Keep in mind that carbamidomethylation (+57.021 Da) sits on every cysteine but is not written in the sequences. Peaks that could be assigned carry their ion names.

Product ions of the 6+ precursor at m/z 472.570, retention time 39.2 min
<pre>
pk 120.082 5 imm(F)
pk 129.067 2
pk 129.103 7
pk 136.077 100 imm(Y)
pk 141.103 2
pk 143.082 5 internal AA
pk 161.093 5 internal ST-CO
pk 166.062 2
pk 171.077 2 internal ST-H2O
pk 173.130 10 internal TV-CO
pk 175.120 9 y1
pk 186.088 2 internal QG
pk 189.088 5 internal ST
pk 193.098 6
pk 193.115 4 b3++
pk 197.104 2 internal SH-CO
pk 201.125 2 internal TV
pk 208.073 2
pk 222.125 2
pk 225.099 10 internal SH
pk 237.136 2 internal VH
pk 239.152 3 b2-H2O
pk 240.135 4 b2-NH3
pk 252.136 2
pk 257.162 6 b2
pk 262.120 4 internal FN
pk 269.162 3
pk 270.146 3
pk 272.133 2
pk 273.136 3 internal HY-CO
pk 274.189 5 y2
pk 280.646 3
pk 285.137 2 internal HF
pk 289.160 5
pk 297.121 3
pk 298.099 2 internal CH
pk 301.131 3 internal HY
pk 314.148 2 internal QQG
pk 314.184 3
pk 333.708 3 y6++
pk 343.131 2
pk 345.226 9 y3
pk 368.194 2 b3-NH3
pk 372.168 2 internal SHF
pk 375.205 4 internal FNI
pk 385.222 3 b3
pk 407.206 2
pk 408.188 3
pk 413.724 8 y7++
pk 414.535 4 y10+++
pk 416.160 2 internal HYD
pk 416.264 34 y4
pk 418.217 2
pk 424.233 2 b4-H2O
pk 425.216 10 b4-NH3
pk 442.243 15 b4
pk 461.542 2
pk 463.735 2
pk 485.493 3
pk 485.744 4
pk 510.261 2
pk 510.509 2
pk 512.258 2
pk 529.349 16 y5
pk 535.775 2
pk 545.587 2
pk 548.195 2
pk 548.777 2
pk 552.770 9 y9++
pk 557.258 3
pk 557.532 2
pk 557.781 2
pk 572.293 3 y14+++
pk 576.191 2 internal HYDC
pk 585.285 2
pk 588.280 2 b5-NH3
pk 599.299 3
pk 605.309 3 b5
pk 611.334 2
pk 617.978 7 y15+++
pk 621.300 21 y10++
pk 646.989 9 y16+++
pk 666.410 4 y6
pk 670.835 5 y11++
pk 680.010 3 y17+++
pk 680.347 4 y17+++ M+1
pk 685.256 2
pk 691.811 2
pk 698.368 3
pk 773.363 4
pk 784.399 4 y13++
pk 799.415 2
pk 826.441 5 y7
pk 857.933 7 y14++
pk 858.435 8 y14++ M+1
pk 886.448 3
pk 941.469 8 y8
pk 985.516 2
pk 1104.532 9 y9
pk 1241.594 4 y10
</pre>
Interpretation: KQQGYSTVSHFNIVHYDCHLAAVR 99%
Mods: only the fixed ones
Theoretical neutral mass: 2829.3769 Da
Share of listed intensity explained: 80%
Bond coverage: 20 of 23
Precursor neutral mass: 2829.376 Da
Stretches of unproven order: K1-Q2, S6-T7, N12-I13

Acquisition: The proteins were cleaved with trypsin. MS/MS on Orbitrap Exploris 480, fragmentation by HCD.